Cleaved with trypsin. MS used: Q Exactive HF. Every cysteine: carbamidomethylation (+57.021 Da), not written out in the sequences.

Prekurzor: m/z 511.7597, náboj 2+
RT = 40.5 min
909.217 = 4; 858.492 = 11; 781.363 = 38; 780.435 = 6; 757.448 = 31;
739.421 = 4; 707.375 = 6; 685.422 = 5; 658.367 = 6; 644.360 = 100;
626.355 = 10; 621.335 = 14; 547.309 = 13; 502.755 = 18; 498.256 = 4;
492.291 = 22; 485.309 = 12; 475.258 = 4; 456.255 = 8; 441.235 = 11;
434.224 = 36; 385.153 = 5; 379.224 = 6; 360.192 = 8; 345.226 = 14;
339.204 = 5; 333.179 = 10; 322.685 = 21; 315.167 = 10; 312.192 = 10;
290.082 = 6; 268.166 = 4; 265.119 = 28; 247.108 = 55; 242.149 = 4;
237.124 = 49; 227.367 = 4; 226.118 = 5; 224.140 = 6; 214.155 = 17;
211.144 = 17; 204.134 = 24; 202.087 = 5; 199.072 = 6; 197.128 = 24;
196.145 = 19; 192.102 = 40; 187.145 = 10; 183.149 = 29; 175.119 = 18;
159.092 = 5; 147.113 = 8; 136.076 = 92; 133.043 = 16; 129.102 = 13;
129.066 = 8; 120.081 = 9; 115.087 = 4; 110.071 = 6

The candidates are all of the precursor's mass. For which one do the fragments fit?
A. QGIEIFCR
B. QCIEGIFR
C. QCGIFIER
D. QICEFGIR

QICEFGIR, option D.

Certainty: 0.99
Interpreted peaks: immonium F 120.081, immonium C(cam) 133.043, y1+ 175.119, a2+ 214.155, b2-H2O+ 224.140, b2+ 242.149, y3+ 345.226, b3-NH3+ 385.153, y4+ 492.291, precursor-H2O++ 502.755, y5+ 621.335, y6+ 781.363
Likely co-fragmented peptide: YTLPLTEGK, 2+, precursor 511.28. Ions: y1+ 147.113, y2+ 204.134, b2+ 265.119, y3+ 333.179, y4+ 434.224, b4+ 475.258, y5+ 547.309, y6+ 644.360, y7+ 757.448, y8+ 858.492